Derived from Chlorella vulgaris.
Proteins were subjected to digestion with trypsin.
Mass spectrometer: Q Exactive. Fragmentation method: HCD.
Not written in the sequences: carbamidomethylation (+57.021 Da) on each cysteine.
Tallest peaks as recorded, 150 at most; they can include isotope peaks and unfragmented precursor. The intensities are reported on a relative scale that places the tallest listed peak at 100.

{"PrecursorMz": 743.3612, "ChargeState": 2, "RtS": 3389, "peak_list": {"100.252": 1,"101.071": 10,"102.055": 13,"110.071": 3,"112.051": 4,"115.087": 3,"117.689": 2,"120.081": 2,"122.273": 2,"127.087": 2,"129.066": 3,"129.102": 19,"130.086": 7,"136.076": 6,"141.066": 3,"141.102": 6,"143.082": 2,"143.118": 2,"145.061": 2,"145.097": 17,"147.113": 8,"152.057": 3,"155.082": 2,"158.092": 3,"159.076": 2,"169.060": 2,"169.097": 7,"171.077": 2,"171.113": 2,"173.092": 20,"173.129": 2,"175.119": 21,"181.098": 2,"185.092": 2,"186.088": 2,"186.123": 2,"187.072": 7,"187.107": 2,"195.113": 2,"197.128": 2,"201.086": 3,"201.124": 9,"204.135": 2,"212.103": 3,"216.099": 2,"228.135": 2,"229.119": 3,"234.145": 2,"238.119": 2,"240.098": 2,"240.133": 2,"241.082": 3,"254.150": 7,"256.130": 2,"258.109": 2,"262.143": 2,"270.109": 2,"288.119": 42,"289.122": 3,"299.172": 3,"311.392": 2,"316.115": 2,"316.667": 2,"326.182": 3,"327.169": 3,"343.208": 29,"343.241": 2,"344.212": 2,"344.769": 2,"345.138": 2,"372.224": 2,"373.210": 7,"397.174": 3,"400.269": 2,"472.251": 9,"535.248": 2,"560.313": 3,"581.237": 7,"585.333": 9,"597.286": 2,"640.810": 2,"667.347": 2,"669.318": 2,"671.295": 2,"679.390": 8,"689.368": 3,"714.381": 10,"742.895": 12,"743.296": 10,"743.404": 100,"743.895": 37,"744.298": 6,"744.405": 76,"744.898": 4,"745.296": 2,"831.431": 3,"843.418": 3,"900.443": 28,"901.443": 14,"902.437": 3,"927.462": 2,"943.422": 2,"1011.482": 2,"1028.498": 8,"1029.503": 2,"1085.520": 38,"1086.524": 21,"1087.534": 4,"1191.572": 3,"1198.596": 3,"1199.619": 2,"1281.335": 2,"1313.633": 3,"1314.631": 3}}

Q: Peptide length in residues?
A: 14 residues in total.

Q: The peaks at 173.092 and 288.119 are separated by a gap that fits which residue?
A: Gap: 115.027 | Match: aspartate (D) | Residue mass: 115.027

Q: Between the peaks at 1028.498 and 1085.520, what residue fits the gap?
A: Observed 57.022, residue mass 57.021, matched to glycine (G).

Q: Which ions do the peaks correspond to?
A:
  101.071 immonium Q
  102.055 immonium E
  141.102 int PA-CO
  143.118 int LG-CO
  145.097 a2
  155.082 b2-H2O
  158.092 y1-NH3
  159.076 int AD-CO
  169.097 int PA
  171.113 int LG
  173.092 b2
  175.119 y1
  186.088 int GQ
  187.072 int AD
  201.124 int DL-CO
  229.119 int DL
  270.109 b3-H2O
  288.119 b3
  289.122 b3 iso1
  299.172 int LGQ
  316.115 int GEE
  326.182 y3-NH3
  343.208 y3
  344.212 y3 iso1
  472.251 y4
  585.333 y5
  714.381 y6
  843.418 y7
  900.443 y8
  901.443 y8 iso1
  1011.482 y9-NH3
  1028.498 y9
  1029.503 y9 iso1
  1085.520 y10
  1086.524 y10 iso1
  1087.534 y10 iso2
  1198.596 y11
  1313.633 y12
  1314.631 y12 iso1

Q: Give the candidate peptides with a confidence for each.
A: TADLGQGEELEPAR, probability 0.99